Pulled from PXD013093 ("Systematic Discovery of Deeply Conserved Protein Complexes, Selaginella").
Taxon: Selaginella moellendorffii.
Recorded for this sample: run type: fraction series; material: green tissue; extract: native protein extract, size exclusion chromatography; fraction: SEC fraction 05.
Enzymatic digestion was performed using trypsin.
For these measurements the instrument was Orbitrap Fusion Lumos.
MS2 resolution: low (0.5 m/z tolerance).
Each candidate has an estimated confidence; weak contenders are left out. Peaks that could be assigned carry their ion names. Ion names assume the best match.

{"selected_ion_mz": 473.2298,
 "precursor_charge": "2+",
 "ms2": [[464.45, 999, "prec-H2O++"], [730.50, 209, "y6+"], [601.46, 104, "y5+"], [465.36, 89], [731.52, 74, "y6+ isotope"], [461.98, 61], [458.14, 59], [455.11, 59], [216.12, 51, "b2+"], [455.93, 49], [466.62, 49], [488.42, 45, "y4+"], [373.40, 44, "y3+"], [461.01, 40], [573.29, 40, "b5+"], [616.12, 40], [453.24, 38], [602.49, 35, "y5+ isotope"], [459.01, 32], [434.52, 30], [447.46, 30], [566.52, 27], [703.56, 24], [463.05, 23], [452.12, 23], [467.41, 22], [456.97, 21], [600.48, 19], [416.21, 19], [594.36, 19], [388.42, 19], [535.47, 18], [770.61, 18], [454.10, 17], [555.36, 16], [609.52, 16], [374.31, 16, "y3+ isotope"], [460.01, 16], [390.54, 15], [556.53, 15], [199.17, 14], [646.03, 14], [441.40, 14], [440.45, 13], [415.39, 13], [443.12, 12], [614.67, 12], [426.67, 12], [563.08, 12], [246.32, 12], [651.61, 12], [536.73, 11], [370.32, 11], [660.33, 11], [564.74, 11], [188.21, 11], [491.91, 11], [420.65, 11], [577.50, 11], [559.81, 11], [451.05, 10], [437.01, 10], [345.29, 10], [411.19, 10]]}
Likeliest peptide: NTELDPEK (almost certain, 99%)
Explained intensity: 57% | Cleavages seen: 4 of 7 | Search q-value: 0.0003 | Observed mass: 944.445 Da | Residues the ladder does not order: N1-T2, P6-K8